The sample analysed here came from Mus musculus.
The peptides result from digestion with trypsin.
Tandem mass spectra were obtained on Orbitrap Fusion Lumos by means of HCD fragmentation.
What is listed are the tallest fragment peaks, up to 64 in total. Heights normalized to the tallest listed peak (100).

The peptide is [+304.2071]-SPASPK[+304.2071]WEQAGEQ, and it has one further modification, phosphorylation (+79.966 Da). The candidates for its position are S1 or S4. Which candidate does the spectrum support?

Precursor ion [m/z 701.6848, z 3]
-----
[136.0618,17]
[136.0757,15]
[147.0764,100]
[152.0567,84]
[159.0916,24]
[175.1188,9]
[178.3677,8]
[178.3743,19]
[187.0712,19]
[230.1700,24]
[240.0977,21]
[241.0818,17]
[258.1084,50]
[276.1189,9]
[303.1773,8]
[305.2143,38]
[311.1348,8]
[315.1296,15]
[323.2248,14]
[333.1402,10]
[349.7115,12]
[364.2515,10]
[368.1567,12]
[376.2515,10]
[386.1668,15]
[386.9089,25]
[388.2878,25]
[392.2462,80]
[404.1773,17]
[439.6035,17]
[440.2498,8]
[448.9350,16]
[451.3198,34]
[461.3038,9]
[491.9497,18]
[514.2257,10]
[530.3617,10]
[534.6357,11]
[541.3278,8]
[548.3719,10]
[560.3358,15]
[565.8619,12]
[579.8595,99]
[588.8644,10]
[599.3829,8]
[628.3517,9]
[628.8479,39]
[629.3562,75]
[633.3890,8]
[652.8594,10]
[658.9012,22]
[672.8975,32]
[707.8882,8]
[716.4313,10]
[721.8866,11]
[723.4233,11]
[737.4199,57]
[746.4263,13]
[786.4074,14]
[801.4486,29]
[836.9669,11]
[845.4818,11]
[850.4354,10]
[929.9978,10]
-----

It is on S4, making the peptide [+304.2071]-SPAS[+79.9663]PK[+304.2071]WEQAGEQ. The observation of b1 at 392.2462 and b3 at 560.3358 is consistent with S4 and inconsistent with S1.

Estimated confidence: near certain, 99%
Explained peaks: y1 147.0764 | y2 276.1189 | y3 333.1402 | y4 404.1773 | b1 392.2462 | b3 560.3358 | b6++ 628.8479 | b7++ 721.8866 | b8++ 786.4074 | b9++ 850.4354 | y2-H2O 258.1084 | y3-H2O 315.1296 | y4-H2O 386.1668 | y5-H2O 514.2257 | b4-H3PO4 629.3562 | b6-H3PO4++ 579.8595 | b7-H3PO4++ 672.8975 | b8-H3PO4++ 737.4199 | b9-H3PO4++ 801.4486 | b10-H3PO4++ 836.9669 | b12-H3PO4++ 929.9978 | a1 364.2515 | a2 461.3038 | internal GE 187.0712 | internal PK[+304.2071] 530.3617 | internal PK[+304.2071]WE 845.4818 | imm(W) 159.0916 | intact tag 305.2143